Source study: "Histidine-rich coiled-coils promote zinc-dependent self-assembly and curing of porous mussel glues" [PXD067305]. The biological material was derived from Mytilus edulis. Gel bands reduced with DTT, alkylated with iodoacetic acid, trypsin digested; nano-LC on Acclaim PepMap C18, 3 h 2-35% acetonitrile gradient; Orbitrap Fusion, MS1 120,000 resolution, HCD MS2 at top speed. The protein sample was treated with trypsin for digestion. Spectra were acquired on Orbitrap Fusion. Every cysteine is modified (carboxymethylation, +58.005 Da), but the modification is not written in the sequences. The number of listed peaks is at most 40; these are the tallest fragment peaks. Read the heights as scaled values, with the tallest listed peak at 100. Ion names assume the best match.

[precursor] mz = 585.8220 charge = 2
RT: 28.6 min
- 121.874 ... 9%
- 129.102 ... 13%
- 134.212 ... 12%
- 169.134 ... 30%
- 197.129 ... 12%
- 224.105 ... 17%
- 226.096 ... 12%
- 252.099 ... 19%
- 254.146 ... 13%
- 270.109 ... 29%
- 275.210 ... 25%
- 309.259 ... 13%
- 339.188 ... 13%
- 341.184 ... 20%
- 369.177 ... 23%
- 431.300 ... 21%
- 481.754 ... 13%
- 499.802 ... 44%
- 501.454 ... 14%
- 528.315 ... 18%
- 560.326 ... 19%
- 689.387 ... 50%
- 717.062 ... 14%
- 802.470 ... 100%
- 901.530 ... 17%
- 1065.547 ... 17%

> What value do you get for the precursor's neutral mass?
Using (m/z − 1.00728) × 2, the mass is 1169.629 Da.

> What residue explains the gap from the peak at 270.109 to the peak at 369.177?
The gap amounts to 99.068; the matching residue is valine (V) at residue mass 99.068.

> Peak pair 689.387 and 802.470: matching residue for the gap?
The separation is 113.083, consistent with leucine or isoleucine (L/I) at residue mass 113.084.

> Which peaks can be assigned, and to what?
129.102 y1-H2O; 169.134 internal-PV-CO; 197.129 internal-PV; 252.099 b3-H2O; 270.109 b3; 275.210 y2; 341.184 a4; 369.177 b4; 431.300 y4; 499.802 y9²⁺; 528.315 y10²⁺; 689.387 y6; 802.470 y7; 901.530 y8

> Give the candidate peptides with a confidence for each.
* DGPVLEEGVKK | secure, 99%

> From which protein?
Succinate dehydrogenase [ubiquinone] flavoprotein subunit, mitochondrial (MEDL_41764, A0A8S3TEG9), residues 531 to 541; it is shared, with other genes numbering 1.

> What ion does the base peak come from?
m/z 802.470 is identified as y7, representing the last 7 residues (LEEGVKK), charge 1+.

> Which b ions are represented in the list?
b3 and b4.

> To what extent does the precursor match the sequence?
The mass error is +0.2 ppm, as the calculated m/z is 585.8219.